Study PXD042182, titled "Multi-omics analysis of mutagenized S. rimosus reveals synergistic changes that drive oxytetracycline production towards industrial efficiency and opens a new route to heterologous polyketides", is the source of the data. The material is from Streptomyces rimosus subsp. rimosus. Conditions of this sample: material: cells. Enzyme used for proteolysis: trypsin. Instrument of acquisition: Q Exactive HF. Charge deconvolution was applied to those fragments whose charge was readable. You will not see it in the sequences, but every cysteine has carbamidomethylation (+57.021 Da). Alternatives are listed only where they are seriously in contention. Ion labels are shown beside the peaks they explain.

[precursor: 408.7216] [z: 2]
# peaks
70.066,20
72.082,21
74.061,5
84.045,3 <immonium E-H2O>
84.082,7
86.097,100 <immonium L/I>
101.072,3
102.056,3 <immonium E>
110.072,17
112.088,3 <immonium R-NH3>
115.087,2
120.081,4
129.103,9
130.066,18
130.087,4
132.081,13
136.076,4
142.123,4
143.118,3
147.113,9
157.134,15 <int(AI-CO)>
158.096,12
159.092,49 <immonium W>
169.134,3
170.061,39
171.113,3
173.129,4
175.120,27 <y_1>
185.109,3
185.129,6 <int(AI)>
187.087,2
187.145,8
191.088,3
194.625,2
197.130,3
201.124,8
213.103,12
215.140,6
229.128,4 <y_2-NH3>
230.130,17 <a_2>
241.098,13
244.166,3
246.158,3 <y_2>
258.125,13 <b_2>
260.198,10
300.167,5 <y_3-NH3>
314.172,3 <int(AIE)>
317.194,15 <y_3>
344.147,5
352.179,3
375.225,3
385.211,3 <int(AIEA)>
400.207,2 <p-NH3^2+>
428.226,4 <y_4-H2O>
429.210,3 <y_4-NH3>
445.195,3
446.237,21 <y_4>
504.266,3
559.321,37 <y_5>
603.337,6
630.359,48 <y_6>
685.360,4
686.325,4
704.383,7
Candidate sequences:
#1 WAIEAAR (prob. 99%)
Modifications: none; Elemental formula: C37H57N11O10; Precursor error: -0.4 ppm; Explained intensity: 55%; Backbone bonds with an ion: 6 of 6; Protein match: Universal stress protein (SRIMR7_28480, A0ABY3Z7H1); Observed mass: 815.429 Da; Residues the ladder does not order: none